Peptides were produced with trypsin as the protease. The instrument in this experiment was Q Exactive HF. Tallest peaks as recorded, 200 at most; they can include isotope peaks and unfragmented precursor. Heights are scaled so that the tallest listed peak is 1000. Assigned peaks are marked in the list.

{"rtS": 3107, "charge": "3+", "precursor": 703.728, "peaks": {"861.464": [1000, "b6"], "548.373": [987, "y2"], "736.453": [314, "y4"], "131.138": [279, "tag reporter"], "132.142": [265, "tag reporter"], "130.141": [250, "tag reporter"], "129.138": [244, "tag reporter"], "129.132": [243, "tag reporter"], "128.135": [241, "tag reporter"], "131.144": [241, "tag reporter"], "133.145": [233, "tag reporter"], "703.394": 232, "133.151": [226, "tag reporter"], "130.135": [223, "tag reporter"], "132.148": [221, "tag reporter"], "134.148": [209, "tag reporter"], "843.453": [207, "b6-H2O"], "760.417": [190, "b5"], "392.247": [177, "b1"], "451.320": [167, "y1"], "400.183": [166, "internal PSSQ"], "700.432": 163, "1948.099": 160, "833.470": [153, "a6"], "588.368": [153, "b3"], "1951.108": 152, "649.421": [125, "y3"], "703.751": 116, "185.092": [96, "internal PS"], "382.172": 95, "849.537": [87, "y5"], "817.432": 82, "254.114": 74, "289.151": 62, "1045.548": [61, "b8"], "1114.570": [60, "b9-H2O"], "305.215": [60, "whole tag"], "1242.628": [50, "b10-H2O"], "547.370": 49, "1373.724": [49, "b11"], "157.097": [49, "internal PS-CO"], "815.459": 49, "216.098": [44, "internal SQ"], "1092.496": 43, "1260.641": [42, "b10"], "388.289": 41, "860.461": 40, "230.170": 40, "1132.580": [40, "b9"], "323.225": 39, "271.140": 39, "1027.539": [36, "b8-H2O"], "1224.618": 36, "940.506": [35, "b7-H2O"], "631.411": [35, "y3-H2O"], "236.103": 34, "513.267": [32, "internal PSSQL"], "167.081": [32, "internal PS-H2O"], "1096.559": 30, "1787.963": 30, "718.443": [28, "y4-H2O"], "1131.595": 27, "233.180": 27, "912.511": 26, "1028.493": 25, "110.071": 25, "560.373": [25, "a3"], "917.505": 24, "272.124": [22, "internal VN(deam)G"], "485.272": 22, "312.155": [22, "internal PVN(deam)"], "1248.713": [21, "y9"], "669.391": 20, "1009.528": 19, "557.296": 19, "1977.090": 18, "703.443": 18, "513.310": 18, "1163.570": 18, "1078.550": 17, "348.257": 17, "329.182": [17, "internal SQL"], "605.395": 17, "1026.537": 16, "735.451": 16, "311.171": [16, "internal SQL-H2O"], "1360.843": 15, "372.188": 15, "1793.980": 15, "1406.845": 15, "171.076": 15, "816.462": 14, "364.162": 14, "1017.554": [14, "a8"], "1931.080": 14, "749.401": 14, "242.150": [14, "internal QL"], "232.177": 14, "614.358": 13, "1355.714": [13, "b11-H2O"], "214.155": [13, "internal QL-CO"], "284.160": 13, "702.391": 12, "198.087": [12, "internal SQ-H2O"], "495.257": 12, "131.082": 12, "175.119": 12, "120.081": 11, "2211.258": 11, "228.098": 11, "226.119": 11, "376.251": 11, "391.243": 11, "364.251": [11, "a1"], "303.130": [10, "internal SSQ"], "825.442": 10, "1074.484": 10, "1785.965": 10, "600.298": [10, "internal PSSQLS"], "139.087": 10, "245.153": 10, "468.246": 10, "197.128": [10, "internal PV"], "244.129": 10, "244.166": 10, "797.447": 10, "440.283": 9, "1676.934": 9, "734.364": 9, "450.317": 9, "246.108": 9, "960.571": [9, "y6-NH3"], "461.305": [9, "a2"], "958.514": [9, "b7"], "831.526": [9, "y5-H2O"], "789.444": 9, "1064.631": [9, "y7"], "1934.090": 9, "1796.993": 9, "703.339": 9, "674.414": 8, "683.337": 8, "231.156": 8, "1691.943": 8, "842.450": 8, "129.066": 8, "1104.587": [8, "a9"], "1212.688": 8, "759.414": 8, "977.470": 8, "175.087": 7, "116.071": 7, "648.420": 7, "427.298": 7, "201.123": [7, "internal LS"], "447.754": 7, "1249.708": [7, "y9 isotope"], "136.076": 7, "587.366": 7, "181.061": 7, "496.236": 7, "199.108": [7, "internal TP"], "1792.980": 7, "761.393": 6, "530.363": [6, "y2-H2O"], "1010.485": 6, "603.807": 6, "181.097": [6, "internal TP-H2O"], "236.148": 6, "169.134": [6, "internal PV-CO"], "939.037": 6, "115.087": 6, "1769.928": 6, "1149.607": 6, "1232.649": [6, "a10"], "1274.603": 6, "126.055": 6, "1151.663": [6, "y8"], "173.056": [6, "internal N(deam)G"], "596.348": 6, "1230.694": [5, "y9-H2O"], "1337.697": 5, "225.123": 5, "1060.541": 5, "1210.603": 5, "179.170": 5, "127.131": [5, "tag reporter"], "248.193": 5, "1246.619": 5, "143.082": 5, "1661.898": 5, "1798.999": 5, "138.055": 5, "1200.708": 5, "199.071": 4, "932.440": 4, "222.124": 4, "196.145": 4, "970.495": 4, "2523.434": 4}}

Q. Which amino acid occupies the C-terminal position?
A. Lysine, i.e. K.

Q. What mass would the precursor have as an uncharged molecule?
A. 2108.162 Da = 3 × (m/z − 1.00728).

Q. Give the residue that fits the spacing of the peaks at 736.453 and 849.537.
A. It works out to 113.084, which fits leucine or isoleucine (L/I) (residue mass 113.084).

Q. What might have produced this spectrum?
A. (tmtpro)-SPVN(deam)GTPSSQLSTPK(tmtpro) (confidence 0.95)

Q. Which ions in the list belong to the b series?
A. b1, b3, b5, b6, b7, b8, b9, b10 and b11.

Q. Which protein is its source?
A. Serine/threonine-protein kinase DCLK2 (Dclk2, Q5MPA9), residues 334 to 348.